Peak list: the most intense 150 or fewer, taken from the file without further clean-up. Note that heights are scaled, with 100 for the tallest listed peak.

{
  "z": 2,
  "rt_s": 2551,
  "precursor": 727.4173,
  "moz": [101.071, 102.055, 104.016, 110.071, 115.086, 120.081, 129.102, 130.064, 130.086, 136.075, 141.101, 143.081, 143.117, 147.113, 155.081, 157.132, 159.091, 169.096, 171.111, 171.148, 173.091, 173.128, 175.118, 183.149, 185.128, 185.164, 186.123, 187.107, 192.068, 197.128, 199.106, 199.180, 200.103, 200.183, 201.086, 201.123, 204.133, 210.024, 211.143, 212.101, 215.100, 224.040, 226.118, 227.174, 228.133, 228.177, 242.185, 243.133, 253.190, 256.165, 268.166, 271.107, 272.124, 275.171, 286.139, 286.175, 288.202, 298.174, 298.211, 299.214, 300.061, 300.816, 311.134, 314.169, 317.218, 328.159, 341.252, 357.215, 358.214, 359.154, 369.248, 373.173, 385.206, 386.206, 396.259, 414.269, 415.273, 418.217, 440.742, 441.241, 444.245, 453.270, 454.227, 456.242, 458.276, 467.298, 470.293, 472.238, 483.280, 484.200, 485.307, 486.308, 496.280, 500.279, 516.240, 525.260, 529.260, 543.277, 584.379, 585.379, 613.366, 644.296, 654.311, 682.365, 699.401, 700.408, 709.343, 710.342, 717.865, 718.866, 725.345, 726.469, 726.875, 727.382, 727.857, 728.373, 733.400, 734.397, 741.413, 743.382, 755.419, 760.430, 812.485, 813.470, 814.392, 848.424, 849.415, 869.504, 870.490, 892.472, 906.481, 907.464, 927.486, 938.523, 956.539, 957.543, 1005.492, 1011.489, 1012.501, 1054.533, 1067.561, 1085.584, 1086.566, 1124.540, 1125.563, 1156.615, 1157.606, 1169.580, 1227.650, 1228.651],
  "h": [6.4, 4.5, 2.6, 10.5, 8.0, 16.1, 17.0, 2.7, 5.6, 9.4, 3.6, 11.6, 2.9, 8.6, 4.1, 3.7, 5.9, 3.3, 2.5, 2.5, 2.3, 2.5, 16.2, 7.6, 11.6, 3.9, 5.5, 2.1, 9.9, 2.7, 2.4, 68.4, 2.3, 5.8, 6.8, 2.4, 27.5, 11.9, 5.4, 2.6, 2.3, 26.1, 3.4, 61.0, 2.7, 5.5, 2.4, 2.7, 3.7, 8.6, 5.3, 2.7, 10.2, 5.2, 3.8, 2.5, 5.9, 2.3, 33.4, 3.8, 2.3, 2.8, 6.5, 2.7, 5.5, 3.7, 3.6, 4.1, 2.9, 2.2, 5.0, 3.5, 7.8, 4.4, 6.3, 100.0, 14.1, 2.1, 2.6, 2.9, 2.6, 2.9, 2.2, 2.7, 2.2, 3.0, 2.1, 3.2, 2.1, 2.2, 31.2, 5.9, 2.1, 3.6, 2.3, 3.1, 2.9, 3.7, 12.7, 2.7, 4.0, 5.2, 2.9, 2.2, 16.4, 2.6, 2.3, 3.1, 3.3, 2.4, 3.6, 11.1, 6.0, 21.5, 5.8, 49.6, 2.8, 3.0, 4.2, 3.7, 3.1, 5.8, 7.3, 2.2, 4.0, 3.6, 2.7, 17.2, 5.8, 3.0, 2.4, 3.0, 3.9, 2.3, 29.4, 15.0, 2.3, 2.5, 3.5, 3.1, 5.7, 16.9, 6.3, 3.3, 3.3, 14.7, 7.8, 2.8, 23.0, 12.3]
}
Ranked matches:
1. LLAAESGLDVAPLGK: very high
Formula: C65H112N16O21
Monoisotopic mass: 1452.8188 Da
Matched intensity: 61%
Backbone bonds with an ion: 13 of 14
Assigned peaks: 102.055 -> imm. E, 115.086 -> internal AA-CO, 129.102 -> y1-H2O, 130.086 -> y1-NH3, 141.101 -> internal AP-CO, 143.081 -> internal AA, 143.117 -> internal GL-CO, 147.113 -> y1, 157.132 -> internal LA-CO, 169.096 -> internal AP, 171.111 -> internal GL, 173.091 -> internal AE-CO, 183.149 -> internal PL-CO, 185.128 -> internal LA, 186.123 -> y2-H2O, 187.107 -> y2-NH3, 199.180 -> a2, 200.183 -> a2 M+1, 201.086 -> internal AE, 204.133 -> y2, 211.143 -> internal PL, 215.100 -> internal DV, 227.174 -> b2, 228.177 -> b2 M+1, 256.165 -> internal LAA, 268.166 -> internal VAP, 272.124 -> internal AAE, 286.139 -> internal GLD, 298.211 -> b3, 299.214 -> b3 M+1, 317.218 -> y3, 341.252 -> a4, 359.154 -> internal AAES, 369.248 -> b4, 373.173 -> internal SGLD, 385.206 -> internal LAAE, 386.206 -> internal LAAE M+1, 396.259 -> y4-H2O, 414.269 -> y4, 415.273 -> y4 M+1, 485.307 -> y5, 486.308 -> y5 M+1, 584.379 -> y6, 585.379 -> y6 M+1, 699.401 -> y7, 700.408 -> y7 M+1, 755.419 -> b8, 812.485 -> y8, 869.504 -> y9, 938.523 -> y10-H2O, 956.539 -> y10, 957.543 -> y10 M+1, 1067.561 -> y11-H2O, 1085.584 -> y11, 1156.615 -> y12, 1227.650 -> y13, 1228.651 -> y13 M+1

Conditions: The digestion used trypsin. Acquired on Q Exactive HF.